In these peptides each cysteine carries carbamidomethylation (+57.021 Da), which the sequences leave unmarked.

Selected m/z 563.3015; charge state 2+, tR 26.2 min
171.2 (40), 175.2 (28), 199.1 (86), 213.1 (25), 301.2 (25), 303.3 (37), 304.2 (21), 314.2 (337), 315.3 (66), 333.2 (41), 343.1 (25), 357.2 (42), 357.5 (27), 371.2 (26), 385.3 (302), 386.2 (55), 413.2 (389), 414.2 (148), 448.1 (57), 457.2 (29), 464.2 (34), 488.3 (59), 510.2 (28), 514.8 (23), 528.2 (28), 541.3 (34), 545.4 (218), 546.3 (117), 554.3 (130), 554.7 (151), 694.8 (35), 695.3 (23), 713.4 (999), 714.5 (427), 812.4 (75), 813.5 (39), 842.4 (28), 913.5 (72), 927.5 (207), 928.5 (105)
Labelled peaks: 175.2 y1+ +R, 303.3 y2+ +Q, 488.3 y4+ +GQ, 713.4 y6+ +PQ, 357.2 y6++, 812.4 y7+ +V, 927.5 y8+ +D, 199.1 b2+ +VV, 314.2 b3+ +D, 413.2 b4+ +V, 510.2 b5+ +P, 695.3 b7+ +QG, 171.2 a2+, 385.3 a4+, 554.3 prec-H2O++, 414.2 b4+ isotope, 714.5 y6+ isotope, 813.5 y7+ isotope, 928.5 y8+ isotope
Best hit: VVDVPQGQQR
Probability: 99%
Modified residues: none | Theoretical neutral mass: 1124.5938 Da | Explained intensity: 76% | Bonds covered: 8 of 9 | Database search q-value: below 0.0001 | Residues the ladder does not order: none

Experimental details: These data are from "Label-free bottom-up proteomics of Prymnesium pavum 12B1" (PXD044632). Sample species: Prymnesium parvum. Sample conditions: strain: 12B1; material: lyophilized cell pellet; extract: tryptic peptides (urea/SDS lysate). Proteolytic enzyme: trypsin. Mass spectrometer Orbitrap Fusion, fragmentation CID. Low-resolution MS/MS; allow 0.5 m/z on fragment masses.